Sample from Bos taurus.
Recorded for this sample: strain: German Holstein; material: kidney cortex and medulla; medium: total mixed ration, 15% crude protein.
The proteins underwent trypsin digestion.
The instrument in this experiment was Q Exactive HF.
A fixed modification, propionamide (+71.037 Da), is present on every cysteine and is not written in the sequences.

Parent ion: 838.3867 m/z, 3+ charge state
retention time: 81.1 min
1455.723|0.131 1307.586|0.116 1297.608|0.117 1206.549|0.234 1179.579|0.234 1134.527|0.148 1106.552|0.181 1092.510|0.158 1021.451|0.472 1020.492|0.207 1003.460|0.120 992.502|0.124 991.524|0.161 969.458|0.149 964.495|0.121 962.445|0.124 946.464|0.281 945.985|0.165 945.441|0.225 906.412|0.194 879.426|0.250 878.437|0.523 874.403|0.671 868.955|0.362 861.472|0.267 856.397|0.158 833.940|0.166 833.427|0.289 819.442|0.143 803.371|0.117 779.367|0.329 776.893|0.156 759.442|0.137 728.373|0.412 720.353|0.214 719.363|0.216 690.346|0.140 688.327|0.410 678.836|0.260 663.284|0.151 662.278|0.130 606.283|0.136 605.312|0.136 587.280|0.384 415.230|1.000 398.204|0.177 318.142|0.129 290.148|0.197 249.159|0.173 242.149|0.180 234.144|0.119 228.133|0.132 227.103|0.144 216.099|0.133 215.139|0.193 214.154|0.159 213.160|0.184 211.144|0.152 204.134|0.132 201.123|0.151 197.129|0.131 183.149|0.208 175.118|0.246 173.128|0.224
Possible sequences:
- QLSLTM[Oxidation]MAQWTNFAWTGDPNGK (confidence 80%)
- QLSLTMM[Oxidation]AQWTNFAWTGDPNGK (confidence 10%)
Protein: Carboxylic ester hydrolase (CES3, F1MI11)
Position in protein: 493-514
Organism: Bos taurus
Annotation, taking the likeliest candidate:
1455.723|0.131(?) 1307.586|0.116(y12+) 1297.608|0.117(?) 1206.549|0.234(b10+) 1179.579|0.234(?) 1134.527|0.148(?) 1106.552|0.181(?) 1092.510|0.158(y10+) 1021.451|0.472(?) 1020.492|0.207(b9+) 1003.460|0.120(b9-NH3+) 992.502|0.124(?) 991.524|0.161(?) 969.458|0.149(?) 964.495|0.121(?) 962.445|0.124(?) 946.464|0.281(?) 945.985|0.165(?) 945.441|0.225(y9+) 906.412|0.194(?) 879.426|0.250(?) 878.437|0.523(?) 874.403|0.671(y8+) 868.955|0.362(?) 861.472|0.267(?) 856.397|0.158(y8-H2O+) 833.940|0.166(?) 833.427|0.289(?) 819.442|0.143(?) 803.371|0.117(b7-H2O+) 779.367|0.329(?) 776.893|0.156(?) 759.442|0.137(?) 728.373|0.412(?) 720.353|0.214(?) 719.363|0.216(?) 690.346|0.140(b6+) 688.327|0.410(y7+) 678.836|0.260(?) 663.284|0.151(?) 662.278|0.130(?) 606.283|0.136(?) 605.312|0.136(?) 587.280|0.384(y6+) 415.230|1.000(y4+) 398.204|0.177(y4-NH3+) 318.142|0.129(?) 290.148|0.197(?) 249.159|0.173(?) 242.149|0.180(b2+) 234.144|0.119(?) 228.133|0.132(?) 227.103|0.144(?) 216.099|0.133(?) 215.139|0.193(?) 214.154|0.159(a2+) 213.160|0.184(?) 211.144|0.152(?) 204.134|0.132(y2+) 201.123|0.151(?) 197.129|0.131(?) 183.149|0.208(?) 175.118|0.246(?) 173.128|0.224(?)